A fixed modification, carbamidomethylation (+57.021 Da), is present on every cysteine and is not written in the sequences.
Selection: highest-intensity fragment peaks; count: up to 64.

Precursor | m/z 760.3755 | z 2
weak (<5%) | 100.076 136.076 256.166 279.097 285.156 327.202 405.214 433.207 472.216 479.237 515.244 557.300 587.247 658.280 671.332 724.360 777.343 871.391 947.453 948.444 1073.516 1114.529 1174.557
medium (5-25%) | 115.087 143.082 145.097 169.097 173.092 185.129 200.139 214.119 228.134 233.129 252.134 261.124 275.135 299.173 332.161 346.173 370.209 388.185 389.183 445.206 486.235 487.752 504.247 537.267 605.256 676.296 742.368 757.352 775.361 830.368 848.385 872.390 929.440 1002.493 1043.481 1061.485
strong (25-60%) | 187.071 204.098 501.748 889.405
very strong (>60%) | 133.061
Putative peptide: ATPYAGTDAVNIAAAN
Estimated confidence: very likely, 95%
Elemental formula: C65H102N18O24
Calculated monoisotopic mass: 1518.7314 Da
Error: +3.3 ppm
Bonds covered: 11 of 15
Neutral mass: 1518.736 Da
Order taken from the database: A1-T2, P3-Y4, G6-D8
Peaks accounted for: internal AA-CO = 115.087; y_1 = 133.061; immonium Y = 136.076; internal AA = 143.082; a_2 = 145.097; b_2 = 173.092; internal IA = 185.129; y_2-NH3 = 187.071; internal NI-CO = 200.139; y_2 = 204.098; internal VN = 214.119; internal NI = 228.134; internal PY-CO = 233.129; b_3-H2O = 252.134; internal IAA = 256.166; internal PY = 261.124; y_3 = 275.135; internal AVN = 285.156; internal NIA = 299.173; internal VNI = 327.202; internal PYA = 332.161; y_4 = 346.173; internal NIAA = 370.209; internal PYAG = 389.183; a_4 = 405.214; b_4 = 433.207; b_5-H2O = 486.235; b_5 = 504.247; internal PYAGTD = 605.256; b_8 = 777.343; b_9-H2O = 830.368; b_9 = 848.385; b_10-H2O = 929.440; b_10 = 947.453; b_11-H2O = 1043.481; b_11 = 1061.485

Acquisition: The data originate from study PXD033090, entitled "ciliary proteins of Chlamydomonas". Sample from Chlamydomonas reinhardtii. Recorded for this sample: strain: 21gr (CC-1690, mt+); genotype: wild type; material: cilia. For digestion, trypsin was used. Note that the data were acquired on Q Exactive HF with HCD fragmentation.